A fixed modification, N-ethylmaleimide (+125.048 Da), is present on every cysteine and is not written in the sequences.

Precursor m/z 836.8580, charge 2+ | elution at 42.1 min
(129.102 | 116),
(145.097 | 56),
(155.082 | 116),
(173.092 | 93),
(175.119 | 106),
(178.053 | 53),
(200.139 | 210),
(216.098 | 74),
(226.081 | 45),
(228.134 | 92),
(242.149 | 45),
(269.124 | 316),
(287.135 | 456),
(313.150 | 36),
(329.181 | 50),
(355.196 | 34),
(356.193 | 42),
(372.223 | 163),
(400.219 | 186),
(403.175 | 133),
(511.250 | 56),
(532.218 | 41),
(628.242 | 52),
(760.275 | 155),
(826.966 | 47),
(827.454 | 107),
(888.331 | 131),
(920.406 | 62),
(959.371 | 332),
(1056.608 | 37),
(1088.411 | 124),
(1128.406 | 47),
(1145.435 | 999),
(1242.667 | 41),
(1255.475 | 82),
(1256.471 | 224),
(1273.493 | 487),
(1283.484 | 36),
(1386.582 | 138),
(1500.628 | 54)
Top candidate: ATNLQGEAQCECR, 99%
Mods: only the fixed ones | Elemental formula: C66H105N21O26S2 | Theoretical neutral mass: 1671.6981 Da | Matched intensity: 89% | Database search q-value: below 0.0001 | From protein: Myosin-binding protein C, cardiac-type (Mybpc3, P56741) | Observed mass: 1671.701 Da | Order taken from the database: A1-T2
Ions assigned: a2 = 145.097, b2-H2O = 155.082, b2 = 173.092, y1 = 175.119, int(NL-CO) = 200.139, int(TN) = 216.098, int(NL) = 228.134, int(LQ) = 242.149, b3-H2O = 269.124, b3 = 287.135, int(TNL) = 329.181, int(NLQ) = 356.193, a4 = 372.223, b4 = 400.219, y2 = 403.175, b5-NH3 = 511.250, y3 = 532.218, y9-H2O^2 = 628.242, y4 = 760.275, y5 = 888.331, y6 = 959.371, y7 = 1088.411, y8-NH3 = 1128.406, y8 = 1145.435, y9-H2O = 1255.475, y9-NH3 = 1256.471, y9 = 1273.493, y10 = 1386.582, y11 = 1500.628

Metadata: The biological material was derived from Rattus norvegicus. Conditions of this sample: material: cardiac mitochondria; treatment: ex vivo ischemia-reperfusion; medium: hyperglycemic Krebs-Henseleit buffer. The digesting enzyme was trypsin. Measured on Q Exactive HF.